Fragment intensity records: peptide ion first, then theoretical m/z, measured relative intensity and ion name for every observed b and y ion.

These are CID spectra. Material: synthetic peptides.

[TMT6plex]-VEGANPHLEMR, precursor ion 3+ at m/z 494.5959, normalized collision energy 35
175.119, 4% y1
306.159, 69% y2
329.239, 5% b1
343.176, 30% y5²⁺
391.703, 66% y6²⁺
435.202, 25% y3
448.724, 2% y7²⁺
458.281, 16% b2
467.751, 28% b7²⁺
484.243, 2% y8²⁺
512.753, 4% y9²⁺
515.303, 16% b3
524.293, 21% b8²⁺
548.286, 92% y4
577.275, 4% y10²⁺
586.340, 29% b4
588.814, 90% b9²⁺
654.334, 7% b10²⁺
685.345, 25% y5
700.383, 100% b5
782.398, 22% y6
797.435, 3% b6
896.441, 1% y7

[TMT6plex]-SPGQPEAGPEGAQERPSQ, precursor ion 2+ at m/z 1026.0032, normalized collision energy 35
317.202, 10% b1
331.161, 3% y3
471.276, 9% b3
487.262, 8% y4
599.335, 32% b4
616.305, 2% y5
696.388, 3% b5
726.839, 15% y14²⁺
744.363, 9% y6
790.869, 1% y15²⁺
815.401, 8% y7
825.430, 18% b6
860.926, 13% b15²⁺
867.906, 18% y17²⁺
872.422, 53% y8
896.468, 21% b7
909.453, 10% b16²⁺
952.969, 10% b17²⁺
953.489, 26% b8
1001.465, 3% y9
1098.517, 28% y10
1155.539, 39% y11
1179.584, 12% b10
1226.576, 38% y12
1307.643, 4% b12
1355.619, 3% y13
1435.702, 10% b13
1452.671, 100% y14
1564.744, 7% b14
1637.751, 4% y16
1734.804, 17% y17
1904.930, 1% b17

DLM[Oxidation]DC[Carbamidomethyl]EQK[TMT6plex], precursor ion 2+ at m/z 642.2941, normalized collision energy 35
229.118, 1% b2
376.276, 74% y1
397.207, 3% y4²⁺
454.721, 4% y5²⁺
491.181, 13% b4
504.334, 58% y2
528.239, 100% y6²⁺
584.781, 12% y7²⁺
651.211, 8% b5
780.254, 27% b6
793.408, 23% y4
908.435, 91% y5
1055.470, 3% y6

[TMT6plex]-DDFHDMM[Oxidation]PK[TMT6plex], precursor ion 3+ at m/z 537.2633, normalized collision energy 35
237.168, 3% y2²⁺
310.686, 4% y3²⁺
345.197, 4% b1
372.679, 10% b4²⁺
376.276, 28% y1
430.193, 58% b5²⁺
433.719, 3% y5²⁺
460.224, 44% b2
473.328, 100% y2
495.713, 42% b6²⁺
502.249, 6% y6²⁺
569.231, 90% b7²⁺
575.783, 51% y7²⁺
607.292, 11% b3
617.757, 3% b8²⁺
620.364, 12% y3
633.296, 4% y8²⁺
744.351, 11% b4
751.404, 7% y4
859.378, 6% b5
866.431, 6% y5
990.419, 1% b6

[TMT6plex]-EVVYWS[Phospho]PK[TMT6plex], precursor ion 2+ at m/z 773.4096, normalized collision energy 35
359.213, 6% b1
376.276, 14% y1
458.281, 18% b2
473.328, 100% y2
544.773, 2% y6²⁺
557.350, 16% b3
640.327, 4% y3
720.413, 15% b4
826.406, 3% y4
906.492, 8% b5
989.469, 5% y5
1073.491, 2% b6
1088.538, 3% y6
1170.543, 1% b7
1187.606, 2% y7

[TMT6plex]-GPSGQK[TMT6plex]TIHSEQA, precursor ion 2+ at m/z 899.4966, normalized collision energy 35
287.192, 2% b1
471.276, 4% b3
507.311, 1% b6²⁺
557.835, 15% b7²⁺
571.247, 14% y5
571.822, 5% y8²⁺
614.377, 13% b8²⁺
656.357, 4% b5
682.906, 63% b9²⁺
707.878, 4% y11²⁺
726.422, 24% b10²⁺
756.404, 2% y12²⁺
785.379, 14% y7
790.943, 84% b11²⁺
854.973, 100% b12²⁺
1013.614, 13% b6
1114.662, 16% b7
1142.637, 3% y8
1227.746, 24% b8
1327.717, 7% y10
1414.749, 2% y11